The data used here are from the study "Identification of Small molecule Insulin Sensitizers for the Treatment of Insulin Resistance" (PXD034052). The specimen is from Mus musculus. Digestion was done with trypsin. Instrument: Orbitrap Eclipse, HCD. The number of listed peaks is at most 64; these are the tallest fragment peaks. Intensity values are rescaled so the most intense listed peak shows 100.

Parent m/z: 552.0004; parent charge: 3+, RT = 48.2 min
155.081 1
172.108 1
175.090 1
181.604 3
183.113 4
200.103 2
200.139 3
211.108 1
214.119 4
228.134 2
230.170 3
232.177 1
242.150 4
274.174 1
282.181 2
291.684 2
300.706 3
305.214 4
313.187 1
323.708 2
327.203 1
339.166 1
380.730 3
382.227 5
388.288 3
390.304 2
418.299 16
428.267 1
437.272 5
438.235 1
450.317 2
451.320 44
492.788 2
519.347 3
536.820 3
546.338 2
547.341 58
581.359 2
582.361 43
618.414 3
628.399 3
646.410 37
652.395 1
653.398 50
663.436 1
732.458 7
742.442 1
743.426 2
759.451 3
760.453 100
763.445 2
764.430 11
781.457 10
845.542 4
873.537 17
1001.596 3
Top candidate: [TMTpro]-LEVNLQAMK[TMTpro]
Probability: 99%
Modified residues: a TMTpro tag on the N-terminus and a TMTpro tag on K9 | Monoisotopic mass: 1652.9781 Da | Share of listed intensity explained: 88% | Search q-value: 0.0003 | Source protein: Myosin-9 (Myh9, Q8VDD5) | Position in protein: 1558-1566 | Taxon: Mus musculus
Peaks accounted for:
172.108 → int QA-CO
200.103 → int QA
200.139 → int NL-CO
214.119 → int VN
228.134 → int NL
242.150 → int LQ
291.684 → y_2 2+
305.214 → tag ion
313.187 → int LQA
327.203 → y_3 2+
390.304 → a_1
418.299 → b_1
451.320 → y_1
519.347 → a_2
547.341 → b_2
582.361 → y_2
618.414 → a_3
628.399 → b_3-H2O
646.410 → b_3
653.398 → y_3
732.458 → a_4
742.442 → b_4-H2O
743.426 → b_4-NH3
760.453 → b_4
763.445 → y_4-H2O
764.430 → y_4-NH3
781.457 → y_4
845.542 → a_5
873.537 → b_5
1001.596 → b_6